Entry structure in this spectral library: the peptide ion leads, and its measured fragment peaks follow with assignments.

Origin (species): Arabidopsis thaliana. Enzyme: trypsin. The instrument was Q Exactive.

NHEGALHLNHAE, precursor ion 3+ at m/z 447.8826
120.082	9	?
129.103	56	?
130.050	9	y1-H2O
130.087	27	?
136.076	19	?
147.113	64	?
148.061	33	y1
149.024	12	?
149.046	8	?
158.093	8	?
167.056	17	?
171.077	18	?
173.093	12	?
175.120	23	?
201.088	11	y2-H2O
201.124	8	?
207.089	10	?
216.099	8	?
216.134	10	?
219.099	21	y2
224.116	13	a2
234.146	29	?
235.084	41	b2-NH3
249.099	8	?
252.110	40	b2
260.198	31	?
262.141	18	?
263.143	22	?
284.161	14	?
298.110	9	?
334.181	10	?
348.172	8	?
356.158	14	y3
359.029	19	?
360.030	26	?
360.676	9	y6^2+
361.028	100	?
363.025	14	?
365.194	15	int(HLN)
365.855	9	?
366.186	11	?
380.180	10	b7^2+
395.230	10	?
409.870	8	y11^3+
430.270	8	?
431.224	8	?
436.725	10	b8^2+
470.198	12	y4
492.183	14	b5-NH3
493.744	12	b9^2+
494.239	11	?
495.235	9	?
508.253	8	?
509.209	18	b5
548.272	8	?
583.286	12	y5
618.370	9	?
622.295	14	b6
624.276	8	?
634.322	12	?
702.379	8	?
720.338	9	y6
758.421	12	?
872.443	7	b8
P(correct): 99%

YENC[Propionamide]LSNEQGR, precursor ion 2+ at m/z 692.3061
129.103	16	?
130.087	7	?
136.077	75	imm. Y
147.060	8	?
147.114	11	?
166.054	17	?
175.121	9	y1
202.086	8	?
232.142	13	y2
239.152	6	?
240.136	6	?
243.135	10	?
257.162	20	?
258.111	10	int(EQ)
258.147	34	?
261.103	10	int(NC[Propionamide]-CO)
265.120	45	a2
270.146	26	?
275.173	39	?
288.157	14	?
289.097	13	int(NC[Propionamide])
290.118	14	?
293.115	31	b2
297.159	7	?
310.178	7	?
343.169	5	?
360.200	16	y3
369.180	11	?
371.195	8	?
386.205	31	?
389.206	6	?
399.192	5	?
402.185	7	int(NC[Propionamide]L)
404.215	18	?
407.157	12	b3
417.200	29	?
434.228	7	?
476.180	8	?
489.244	9	y4
501.209	7	?
517.306	8	?
520.315	25	?
545.262	7	?
553.217	5	?
570.223	10	?
603.287	22	y5
604.299	6	?
628.333	9	?
656.279	6	?
673.358	8	?
674.340	24	?
690.322	100	y6
698.320	9	?
755.348	7	?
786.358	9	?
803.406	53	y7
814.338	20	?
977.454	27	y8
1055.457	6	?
1074.468	12	y9-NH3
1091.499	45	y9
1203.530	5	?
1220.542	7	y10
1231.508	11	?
P(correct): 90%